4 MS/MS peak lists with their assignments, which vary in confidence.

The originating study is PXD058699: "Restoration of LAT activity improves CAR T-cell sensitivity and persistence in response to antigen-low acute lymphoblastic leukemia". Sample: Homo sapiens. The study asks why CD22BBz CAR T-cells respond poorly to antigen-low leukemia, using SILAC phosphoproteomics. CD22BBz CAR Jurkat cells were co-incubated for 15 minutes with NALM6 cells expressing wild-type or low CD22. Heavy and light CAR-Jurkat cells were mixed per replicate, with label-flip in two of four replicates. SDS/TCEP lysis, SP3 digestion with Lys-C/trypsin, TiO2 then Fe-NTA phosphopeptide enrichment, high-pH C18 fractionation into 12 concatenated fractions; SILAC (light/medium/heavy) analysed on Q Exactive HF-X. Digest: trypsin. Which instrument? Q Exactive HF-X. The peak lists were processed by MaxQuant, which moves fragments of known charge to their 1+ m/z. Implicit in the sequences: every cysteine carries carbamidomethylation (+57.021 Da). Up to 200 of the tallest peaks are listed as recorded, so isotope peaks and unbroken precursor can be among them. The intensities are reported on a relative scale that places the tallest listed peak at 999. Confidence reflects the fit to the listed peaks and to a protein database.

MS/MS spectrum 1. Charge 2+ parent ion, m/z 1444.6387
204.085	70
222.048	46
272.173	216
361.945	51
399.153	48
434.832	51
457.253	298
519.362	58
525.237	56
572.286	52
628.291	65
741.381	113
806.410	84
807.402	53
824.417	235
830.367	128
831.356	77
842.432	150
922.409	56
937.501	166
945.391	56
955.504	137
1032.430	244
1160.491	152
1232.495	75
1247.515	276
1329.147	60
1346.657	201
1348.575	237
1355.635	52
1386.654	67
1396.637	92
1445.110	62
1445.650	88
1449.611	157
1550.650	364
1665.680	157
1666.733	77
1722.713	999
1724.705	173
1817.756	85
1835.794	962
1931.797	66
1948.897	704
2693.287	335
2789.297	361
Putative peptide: LTLS(ph)GSDSVILGDTTTSGASDEEDGQPR
Reliability: 40%
Alternative assignments: LTLSGS(ph)DSVILGDTTTSGASDEEDGQPR 30%; LT(ph)LSGSDSVILGDTTTSGASDEEDGQPR 25%; LTLSGSDS(ph)VILGDTTTSGASDEEDGQPR 5%
These differ only in where the modification sits.
From protein: Serine incorporator 3 (SERINC3, Q13530)
Precursor neutral mass: 2887.263 Da
Ions assigned, assuming the first:
ion	m/z
y(2)+	272.17
y(4)+	457.25
y(5)+	572.29
y(7)+	830.37
y(8)+	945.39
y(9)+	1032.43
y(11)+	1160.49
y(12)+	1247.52
y(13)+	1348.58
y(14)+	1449.61
y(15)+	1550.65
y(16)+	1665.68
y(17)+	1722.71
y(18)+	1835.79
y(19)+	1948.90
y(18)-H2O+	1817.76
b(9)-H3PO4+	842.43
b(9)-H2O+	922.41
b(10)-H3PO4+	955.50

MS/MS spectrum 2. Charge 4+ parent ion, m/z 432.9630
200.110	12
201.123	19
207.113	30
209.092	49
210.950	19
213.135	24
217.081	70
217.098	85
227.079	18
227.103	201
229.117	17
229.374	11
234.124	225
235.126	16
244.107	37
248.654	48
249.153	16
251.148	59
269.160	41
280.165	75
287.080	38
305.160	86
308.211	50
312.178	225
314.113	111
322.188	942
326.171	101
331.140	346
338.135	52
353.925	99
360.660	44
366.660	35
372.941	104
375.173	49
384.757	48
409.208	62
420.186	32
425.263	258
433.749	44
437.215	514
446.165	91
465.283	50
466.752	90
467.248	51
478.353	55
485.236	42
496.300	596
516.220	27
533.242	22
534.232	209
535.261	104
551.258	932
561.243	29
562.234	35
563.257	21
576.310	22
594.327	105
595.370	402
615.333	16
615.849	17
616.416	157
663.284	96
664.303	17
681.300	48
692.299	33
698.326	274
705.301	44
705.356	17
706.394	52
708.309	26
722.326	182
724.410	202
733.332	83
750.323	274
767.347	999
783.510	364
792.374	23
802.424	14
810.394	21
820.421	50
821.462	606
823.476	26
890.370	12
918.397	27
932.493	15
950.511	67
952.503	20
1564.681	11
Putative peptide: DTGKT(ph)PVEPEVAIHR
Reliability: 98%
Alternative assignments: none found
Precursor error: -0.8 ppm
From protein: Small ribosomal subunit protein uS10 (RPS20, P60866)
Precursor neutral mass: 1727.823 Da
Order not shown by the fragments: D1-T2, G3-V7, H14-R15
Ions assigned:
ion	m/z
y(2)+	312.18
y(3)+	425.26
y(3)++	213.14
y(4)+	496.30
y(4)++	248.65
y(5)+	595.37
y(6)+	724.41
y(7)+	821.46
y(8)+	950.51
b(2)+	217.08
y(6)-H2O+	706.39
y(8)-H2O+	932.49
y(8)-H2O++	466.75
y(8)-NH3++	467.25
y(11)-H3PO4++	615.33
b(5)-H3PO4+	485.24
b(8)-H3PO4+	810.39
b(8)-H2O+	890.37
internal-AIH	322.19
internal-PVE	326.17
y(4)++ M+1	249.15

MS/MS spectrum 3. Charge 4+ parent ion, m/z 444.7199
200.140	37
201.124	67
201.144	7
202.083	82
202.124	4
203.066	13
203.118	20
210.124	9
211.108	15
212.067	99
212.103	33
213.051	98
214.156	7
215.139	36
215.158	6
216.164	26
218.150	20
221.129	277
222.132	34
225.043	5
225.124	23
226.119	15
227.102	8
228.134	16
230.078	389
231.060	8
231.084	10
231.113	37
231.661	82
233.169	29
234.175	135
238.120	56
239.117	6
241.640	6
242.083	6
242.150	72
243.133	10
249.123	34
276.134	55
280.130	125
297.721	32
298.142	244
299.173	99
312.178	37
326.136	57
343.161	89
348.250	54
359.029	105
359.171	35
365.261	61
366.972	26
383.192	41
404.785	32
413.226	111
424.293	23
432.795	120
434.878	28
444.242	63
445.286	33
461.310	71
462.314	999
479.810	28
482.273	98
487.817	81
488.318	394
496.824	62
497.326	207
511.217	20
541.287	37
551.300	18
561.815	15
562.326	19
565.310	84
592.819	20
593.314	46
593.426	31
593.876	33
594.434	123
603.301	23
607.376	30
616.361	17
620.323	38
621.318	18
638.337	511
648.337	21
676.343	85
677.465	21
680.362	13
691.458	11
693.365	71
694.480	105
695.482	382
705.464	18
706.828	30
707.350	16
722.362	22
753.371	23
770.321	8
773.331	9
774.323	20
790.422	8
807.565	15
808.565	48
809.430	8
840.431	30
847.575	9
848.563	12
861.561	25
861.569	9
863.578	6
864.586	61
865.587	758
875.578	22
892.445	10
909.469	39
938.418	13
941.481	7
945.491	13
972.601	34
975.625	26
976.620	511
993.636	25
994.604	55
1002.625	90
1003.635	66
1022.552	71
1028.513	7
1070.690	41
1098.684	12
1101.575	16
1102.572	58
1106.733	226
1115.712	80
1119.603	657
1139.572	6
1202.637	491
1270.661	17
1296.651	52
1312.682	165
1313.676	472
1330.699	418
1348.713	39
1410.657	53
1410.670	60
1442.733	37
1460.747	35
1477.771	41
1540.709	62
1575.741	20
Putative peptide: VTFQT(ph)PLRDPQTHR
Reliability: 99%
Alternative assignments: none found
Precursor error: -0.6 ppm
From protein: Transforming acidic coiled-coil-containing protein 3 (TACC3, Q9Y6A5)
Precursor neutral mass: 1774.850 Da
Order not shown by the fragments: V1-T2, F3-T5, H13-R14
Ions assigned:
ion	m/z
y(2)+	312.18
y(3)+	413.23
y(4)+	541.29
y(5)+	638.34
y(6)+	753.37
y(7)+	909.47
y(8)+	1022.55
y(9)+	1119.60
y(12)+	1575.74
b(2)+	201.12
y(5)-H2O+	620.32
y(5)-NH3+	621.32
y(7)-NH3+	892.45
y(9)-NH3+	1102.57
y(9)-H2O++	551.30
y(10)-H3PO4+	1202.64
y(11)-H3PO4+	1330.70
y(11)-H2O+	1410.67
y(12)-H3PO4+	1477.77
internal-PLRD	482.27

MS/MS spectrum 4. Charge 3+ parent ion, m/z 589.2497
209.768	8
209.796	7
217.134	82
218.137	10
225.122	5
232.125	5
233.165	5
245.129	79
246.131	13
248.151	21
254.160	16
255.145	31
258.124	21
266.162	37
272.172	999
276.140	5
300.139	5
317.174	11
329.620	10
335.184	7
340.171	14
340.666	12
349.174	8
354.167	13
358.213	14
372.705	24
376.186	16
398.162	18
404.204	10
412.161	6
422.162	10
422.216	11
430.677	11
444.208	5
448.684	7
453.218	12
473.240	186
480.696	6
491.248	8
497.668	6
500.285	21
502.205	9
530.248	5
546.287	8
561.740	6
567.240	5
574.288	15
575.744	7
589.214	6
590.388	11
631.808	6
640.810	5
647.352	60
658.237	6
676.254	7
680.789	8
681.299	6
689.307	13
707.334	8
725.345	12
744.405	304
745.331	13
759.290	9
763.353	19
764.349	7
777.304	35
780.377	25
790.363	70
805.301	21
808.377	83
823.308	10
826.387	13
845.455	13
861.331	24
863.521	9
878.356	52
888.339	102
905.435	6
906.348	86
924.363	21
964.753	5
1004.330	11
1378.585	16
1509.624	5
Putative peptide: HKS(ph)SS(ph)SFTPFIDPR
Reliability: 25%
Alternative assignments: HKS(ph)SSS(ph)FTPFIDPR 20%; HKSS(ph)S(ph)SFTPFIDPR 20%; HKSS(ph)SS(ph)FTPFIDPR 15%
These differ only in where the modification sits.
Precursor neutral mass: 1764.727 Da
Ions assigned, assuming the first:
ion	m/z
y(2)+	272.17
y(4)+	500.29
y(5)+	647.35
y(6)+	744.41
y(6)++	372.71
y(7)+	845.46
b(2)+	266.16
y(2)-H2O+	254.16
y(2)-NH3+	255.15
b(2)-H2O+	248.15
b(3)-H3PO4+	335.18
b(4)-H3PO4+	422.22
b(7)-H3PO4+	823.31
b(7)-H3PO4++	412.16
b(8)-H3PO4+	924.36
b(8)-H2O+	1004.33
internal-PF-CO	217.13
internal-PF	245.13
internal-PFI	358.21
internal-FID	376.19
internal-PFID	473.24
internal-PF-CO M+1	218.14
internal-PF M+1	246.13